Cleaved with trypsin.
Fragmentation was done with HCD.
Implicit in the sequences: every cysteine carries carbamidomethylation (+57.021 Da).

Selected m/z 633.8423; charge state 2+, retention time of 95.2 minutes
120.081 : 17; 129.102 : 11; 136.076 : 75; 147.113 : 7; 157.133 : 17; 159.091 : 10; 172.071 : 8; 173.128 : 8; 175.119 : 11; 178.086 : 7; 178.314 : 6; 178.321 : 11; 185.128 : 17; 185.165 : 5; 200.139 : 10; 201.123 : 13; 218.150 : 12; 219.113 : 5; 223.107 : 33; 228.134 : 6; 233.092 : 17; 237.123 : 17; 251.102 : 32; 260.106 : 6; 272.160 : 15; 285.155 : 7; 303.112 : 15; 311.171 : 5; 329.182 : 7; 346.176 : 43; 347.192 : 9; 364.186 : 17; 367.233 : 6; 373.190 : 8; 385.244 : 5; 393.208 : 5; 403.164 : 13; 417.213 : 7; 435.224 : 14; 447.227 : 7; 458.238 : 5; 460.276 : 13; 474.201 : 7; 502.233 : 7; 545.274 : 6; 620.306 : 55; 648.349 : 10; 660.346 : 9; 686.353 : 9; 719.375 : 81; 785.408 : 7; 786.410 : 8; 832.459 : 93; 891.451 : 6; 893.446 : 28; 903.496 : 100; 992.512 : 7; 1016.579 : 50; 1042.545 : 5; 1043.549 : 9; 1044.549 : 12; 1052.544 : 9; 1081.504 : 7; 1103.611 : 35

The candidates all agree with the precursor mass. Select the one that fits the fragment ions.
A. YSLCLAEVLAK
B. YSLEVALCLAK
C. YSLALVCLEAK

(C)
Matched b and y ions per candidate: 7 for A, 7 for B and 13 for C.

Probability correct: 0.99
Identified fragments: 147.113 -> y1; 218.150 -> y2; 347.192 -> y3; 460.276 -> y4; 620.306 -> y5; 719.375 -> y6; 832.459 -> y7; 903.496 -> y8; 1016.579 -> y9; 1103.611 -> y10; 251.102 -> b2; 364.186 -> b3; 435.224 -> b4; 129.102 -> y1-H2O; 200.139 -> y2-H2O; 201.123 -> y2-NH3; 329.182 -> y3-H2O; 233.092 -> b2-H2O; 346.176 -> b3-H2O; 417.213 -> b4-H2O; 223.107 -> a2; 157.133 -> int(LA-CO); 185.128 -> int(LA); 260.106 -> int(VC); 272.160 -> int(SLA); 373.190 -> int(LVC); 385.244 -> int(SLAL); 403.164 -> int(CLE); 474.201 -> int(CLEA); 502.233 -> int(VCLE); 136.076 -> Y immonium
Looks chimeric with: MGNLAFLGSHSVNGVSGLHTQLMR (4+, m/z 632.32): 175.119 -> y1; 303.112 -> b3; 648.349 -> y5; 785.408 -> y6; 1042.545 -> y9